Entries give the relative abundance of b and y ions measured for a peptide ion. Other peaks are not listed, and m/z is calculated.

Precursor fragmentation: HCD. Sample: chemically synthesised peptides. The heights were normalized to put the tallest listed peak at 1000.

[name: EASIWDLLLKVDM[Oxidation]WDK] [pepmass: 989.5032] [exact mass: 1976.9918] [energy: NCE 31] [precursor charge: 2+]
mz 147.113 abund 528 [y1]
mz 201.087 abund 306 [b2]
mz 262.140 abund 431 [y2]
mz 288.119 abund 1000 [b3]
mz 401.203 abund 264 [b4]
mz 448.219 abund 319 [y3]
mz 587.282 abund 181 [b5]
mz 595.254 abund 444 [y4]
mz 638.852 abund 97 [y10^2]
mz 696.366 abund 167 [y11^2]
mz 702.309 abund 319 [b6]
mz 710.281 abund 403 [y5]
mz 789.405 abund 542 [y12^2]
mz 809.350 abund 653 [y6]
mz 815.393 abund 278 [b7]
mz 845.947 abund 222 [y13^2]
mz 889.463 abund 194 [y14^2]
mz 924.982 abund 111 [y15^2]
mz 928.477 abund 167 [b8]
mz 937.445 abund 764 [y7]
mz 1041.562 abund 139 [b9]
mz 1050.529 abund 889 [y8]
mz 1163.613 abund 556 [y9]
mz 1268.725 abund 139 [b11]
mz 1276.697 abund 375 [y10]
mz 1383.752 abund 125 [b12]
mz 1391.724 abund 542 [y11]
mz 1530.787 abund 83 [b13]
mz 1577.803 abund 639 [y12]
mz 1777.919 abund 97 [y14]
//

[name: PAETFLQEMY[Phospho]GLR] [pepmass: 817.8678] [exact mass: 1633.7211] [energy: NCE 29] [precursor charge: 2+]
mz 169.097 abund 600 [b2]
mz 175.119 abund 280 [y1]
mz 298.140 abund 1000 [b3]
mz 345.224 abund 170 [y3]
mz 399.187 abund 350 [b4]
mz 546.256 abund 150 [b5]
mz 588.254 abund 170 [y4]
mz 659.340 abund 160 [b6]
mz 719.295 abund 350 [y5]
mz 787.398 abund 100 [b7]
mz 848.337 abund 330 [y6]
mz 976.396 abund 120 [y7]
mz 1089.480 abund 930 [y8]
mz 1236.548 abund 760 [y9]
mz 1337.596 abund 500 [y10]
mz 1466.639 abund 140 [y11]
//

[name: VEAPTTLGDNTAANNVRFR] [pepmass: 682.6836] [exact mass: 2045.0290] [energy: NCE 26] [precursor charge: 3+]
mz 229.118 abund 510 [b2]
mz 300.155 abund 220 [b3]
mz 581.807 abund 80 [y10^2]
mz 599.304 abund 10 [b6]
mz 639.321 abund 40 [y11^2]
mz 667.832 abund 420 [y12^2]
mz 712.388 abund 20 [b7]
mz 724.374 abund 190 [y13^2]
mz 774.898 abund 230 [y14^2]
mz 825.421 abund 220 [y15^2]
mz 873.948 abund 1000 [y16^2]
mz 909.466 abund 640 [y17^2]
mz 973.988 abund 120 [y18^2]
//

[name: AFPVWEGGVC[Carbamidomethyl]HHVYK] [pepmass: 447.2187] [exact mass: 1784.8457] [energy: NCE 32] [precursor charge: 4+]
mz 147.113 abund 500 [y1]
mz 219.113 abund 570 [b2]
mz 273.655 abund 30 [y4^2]
mz 281.803 abund 20 [y6^3]
mz 310.176 abund 890 [y2]
mz 314.825 abund 50 [y7^3]
mz 316.166 abund 240 [b3]
mz 333.832 abund 100 [y8^3]
mz 342.185 abund 90 [y5^2]
mz 352.840 abund 100 [y9^3]
mz 409.245 abund 240 [y3]
mz 415.234 abund 80 [b4]
mz 422.200 abund 510 [y6^2]
mz 471.734 abund 160 [y7^2]
mz 500.245 abund 300 [y8^2]
mz 523.254 abund 160 [y13^3]
mz 528.756 abund 1000 [y9^2]
mz 546.303 abund 350 [y4]
mz 593.277 abund 310 [y10^2]
mz 601.313 abund 90 [b5]
mz 683.362 abund 230 [y5]
mz 686.317 abund 520 [y11^2]
mz 735.851 abund 110 [y12^2]
mz 843.393 abund 240 [y6]
mz 844.399 abund 110 [b8]
mz 942.461 abund 30 [y7]
mz 943.467 abund 10 [b9]
mz 999.483 abund 40 [y8]
mz 1056.504 abund 220 [y9]
mz 1185.547 abund 110 [y10]
//

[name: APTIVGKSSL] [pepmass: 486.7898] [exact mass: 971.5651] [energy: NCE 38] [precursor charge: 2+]
mz 132.102 abund 170 [y1]
mz 169.097 abund 680 [b2]
mz 219.134 abund 120 [y2]
mz 270.145 abund 520 [b3]
mz 306.166 abund 80 [y3]
mz 383.229 abund 50 [b4]
mz 434.261 abund 340 [y4]
mz 451.271 abund 90 [y9^2]
mz 491.282 abund 1000 [y5]
mz 590.351 abund 990 [y6]
mz 667.414 abund 20 [b7]
mz 703.435 abund 300 [y7]
mz 804.483 abund 240 [y8]
//